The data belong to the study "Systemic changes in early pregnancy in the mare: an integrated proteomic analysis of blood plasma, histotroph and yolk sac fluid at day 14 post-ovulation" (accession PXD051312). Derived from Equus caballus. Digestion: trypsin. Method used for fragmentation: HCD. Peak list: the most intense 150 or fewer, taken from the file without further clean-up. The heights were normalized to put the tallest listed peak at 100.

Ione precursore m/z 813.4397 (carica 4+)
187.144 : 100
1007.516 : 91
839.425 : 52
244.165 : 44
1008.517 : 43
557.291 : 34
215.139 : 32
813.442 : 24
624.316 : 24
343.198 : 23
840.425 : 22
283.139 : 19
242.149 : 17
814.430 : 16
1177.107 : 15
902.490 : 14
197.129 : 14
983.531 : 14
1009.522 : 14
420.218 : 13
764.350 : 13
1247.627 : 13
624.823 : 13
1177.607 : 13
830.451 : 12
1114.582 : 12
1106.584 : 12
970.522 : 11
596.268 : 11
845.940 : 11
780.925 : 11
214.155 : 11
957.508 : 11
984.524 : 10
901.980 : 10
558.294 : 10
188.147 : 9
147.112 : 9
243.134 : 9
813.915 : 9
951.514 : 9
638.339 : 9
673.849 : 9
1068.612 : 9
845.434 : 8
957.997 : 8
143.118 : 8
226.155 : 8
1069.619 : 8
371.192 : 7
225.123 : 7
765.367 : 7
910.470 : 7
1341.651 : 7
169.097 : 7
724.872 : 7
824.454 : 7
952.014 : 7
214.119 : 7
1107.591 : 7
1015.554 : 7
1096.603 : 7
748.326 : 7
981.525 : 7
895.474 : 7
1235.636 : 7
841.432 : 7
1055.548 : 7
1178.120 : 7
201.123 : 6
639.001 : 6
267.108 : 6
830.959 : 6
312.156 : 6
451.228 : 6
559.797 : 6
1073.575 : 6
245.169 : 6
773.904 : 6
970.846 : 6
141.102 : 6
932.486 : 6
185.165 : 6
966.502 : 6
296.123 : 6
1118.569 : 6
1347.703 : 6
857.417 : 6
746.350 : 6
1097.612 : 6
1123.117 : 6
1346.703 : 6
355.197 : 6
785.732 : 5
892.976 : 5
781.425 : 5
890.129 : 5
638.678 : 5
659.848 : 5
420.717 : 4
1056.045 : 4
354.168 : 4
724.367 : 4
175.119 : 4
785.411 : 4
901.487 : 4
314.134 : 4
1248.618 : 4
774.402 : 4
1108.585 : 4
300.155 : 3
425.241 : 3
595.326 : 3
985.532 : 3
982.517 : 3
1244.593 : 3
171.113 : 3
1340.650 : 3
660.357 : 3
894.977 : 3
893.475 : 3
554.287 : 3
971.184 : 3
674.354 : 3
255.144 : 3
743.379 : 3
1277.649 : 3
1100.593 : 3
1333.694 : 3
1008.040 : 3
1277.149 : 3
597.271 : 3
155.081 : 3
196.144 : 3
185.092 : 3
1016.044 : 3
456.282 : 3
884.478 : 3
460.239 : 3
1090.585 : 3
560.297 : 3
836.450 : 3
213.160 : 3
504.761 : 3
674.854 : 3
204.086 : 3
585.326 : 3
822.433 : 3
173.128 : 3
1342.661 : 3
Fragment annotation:
int PA-CO: 141.102
int LG-CO: 143.118
y1: 147.112
int GP: 155.081
int PA: 169.097
int LG: 171.113
int LS-CO: 173.128
int PS: 185.092
a2: 187.144
a2 M+1: 188.147
b2-H2O: 197.129
int LS: 201.123
int LQ-CO: 214.155
b2: 215.139
int LE-H2O: 225.123
y2-H2O: 226.155
int LQ: 242.149
int LE: 243.134
y2: 244.165
y2 M+1: 245.169
int EH: 267.108
int PGQ: 283.139
int PSE-H2O: 296.123
int PSE: 314.134
b3: 343.198
y3-H2O: 355.197
int QLE: 371.192
y8 2+: 420.218
y8 2+ M+1: 420.717
int PAPGQ: 451.228
b4: 456.282
y4: 460.239
y5: 557.291
y5 M+1: 558.294
b5: 585.326
int PGQPSE: 596.268
int PGQPSE M+1: 597.271
y7-H2O: 724.367
y8: 839.425
y8 M+1: 840.425
y8 M+2: 841.432
y9: 910.470
y26 3+: 932.486
y10: 1007.516
y10 M+1: 1008.517
y10 M+2: 1009.522
y11: 1106.584
y11 M+1: 1107.591
y11 M+2: 1108.585
y22 2+: 1177.107
y22 2+ M+1: 1177.607
y12: 1235.636
y24 2+: 1277.149
y24 2+ M+1: 1277.649
y25 2+: 1333.694
What it could be:
#1 TLQLELSLPHRPLGPPEHEVPAPGQPSEPK - probable
Chemical formula: C146H232N40O44
Precursor mass error: +4.6 ppm
Share of listed intensity explained: 56%
Bonds covered: 15 of 29
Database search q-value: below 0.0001